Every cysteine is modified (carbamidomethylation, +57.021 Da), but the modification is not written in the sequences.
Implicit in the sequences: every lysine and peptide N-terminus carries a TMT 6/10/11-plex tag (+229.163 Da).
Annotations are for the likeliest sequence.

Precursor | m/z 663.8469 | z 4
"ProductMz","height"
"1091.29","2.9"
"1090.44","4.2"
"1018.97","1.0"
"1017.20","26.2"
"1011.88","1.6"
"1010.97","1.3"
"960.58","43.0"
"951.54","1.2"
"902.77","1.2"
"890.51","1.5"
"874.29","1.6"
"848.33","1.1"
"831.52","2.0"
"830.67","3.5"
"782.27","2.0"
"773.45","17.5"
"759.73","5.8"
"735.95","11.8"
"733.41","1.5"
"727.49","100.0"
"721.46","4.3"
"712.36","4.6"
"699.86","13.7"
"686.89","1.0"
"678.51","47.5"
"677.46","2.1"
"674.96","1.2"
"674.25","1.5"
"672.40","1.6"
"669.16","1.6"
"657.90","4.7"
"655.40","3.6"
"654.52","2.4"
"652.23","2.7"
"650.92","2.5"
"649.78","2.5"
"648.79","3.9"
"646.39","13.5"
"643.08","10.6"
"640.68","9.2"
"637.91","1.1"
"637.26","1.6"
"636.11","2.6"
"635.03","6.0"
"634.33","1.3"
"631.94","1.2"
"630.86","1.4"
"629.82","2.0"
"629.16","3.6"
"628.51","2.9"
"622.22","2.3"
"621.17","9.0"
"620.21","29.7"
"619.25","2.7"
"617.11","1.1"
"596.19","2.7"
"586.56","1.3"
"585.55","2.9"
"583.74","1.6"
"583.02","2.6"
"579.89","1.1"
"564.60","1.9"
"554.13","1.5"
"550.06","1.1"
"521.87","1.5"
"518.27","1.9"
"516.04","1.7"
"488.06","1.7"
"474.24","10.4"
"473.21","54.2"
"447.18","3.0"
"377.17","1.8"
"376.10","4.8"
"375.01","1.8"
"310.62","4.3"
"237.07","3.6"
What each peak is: 376.10 y(1), 620.21 y(3), 310.62 y(3)^2, 643.08 b(10)^2, 699.86 b(11)^2, 773.45 b(12)^2, 960.58 b(16)^2, 1017.20 b(17)^2, 473.21 y(2) or b(2), 621.17 y(3)+i
Best candidate: SRPQTGNEADLFDSGDIFPK
Confidence: 99%
PTMs: only the fixed ones; Elemental formula: C111[13C]8H184N28[15N]2O38; Bond coverage: 6 of 19; Neutral mass: 2651.358 Da; Order not fixed by the main ion series: S1-D10, D13-D16, F18-P19

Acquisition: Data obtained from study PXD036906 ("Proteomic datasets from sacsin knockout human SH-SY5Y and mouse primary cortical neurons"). Organism: Mus musculus. Peptides were produced with trypsin as the protease. How were the ions fragmented? By CID. Low-resolution MS/MS; allow 0.5 m/z on fragment masses.